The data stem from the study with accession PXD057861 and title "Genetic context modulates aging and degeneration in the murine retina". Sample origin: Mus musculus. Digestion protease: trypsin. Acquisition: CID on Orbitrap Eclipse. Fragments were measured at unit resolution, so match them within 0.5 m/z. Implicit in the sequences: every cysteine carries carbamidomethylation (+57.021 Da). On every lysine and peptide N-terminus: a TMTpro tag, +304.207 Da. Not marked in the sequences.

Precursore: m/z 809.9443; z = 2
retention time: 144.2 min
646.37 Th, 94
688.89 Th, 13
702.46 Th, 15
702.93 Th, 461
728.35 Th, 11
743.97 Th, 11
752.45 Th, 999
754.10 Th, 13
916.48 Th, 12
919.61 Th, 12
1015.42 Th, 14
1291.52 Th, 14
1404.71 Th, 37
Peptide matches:
#1 ALPFWNEEIVP, probability 0.90
Theoretical neutral mass: 1617.8727 Da; Error: +0.8 ppm; Intensity explained: 8%; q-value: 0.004; Protein: Phosphoglycerate mutase 1 (Pgam1, Q9DBJ1); Protein's organism: Mus musculus; Specificity: one end was not made by the enzyme; Residues whose order the peaks leave open: A1-W5, N6-E8, V10-P11
Peak annotations: {"646.37": "b8(2+)", "1404.71": "b9", "919.61": "b5"}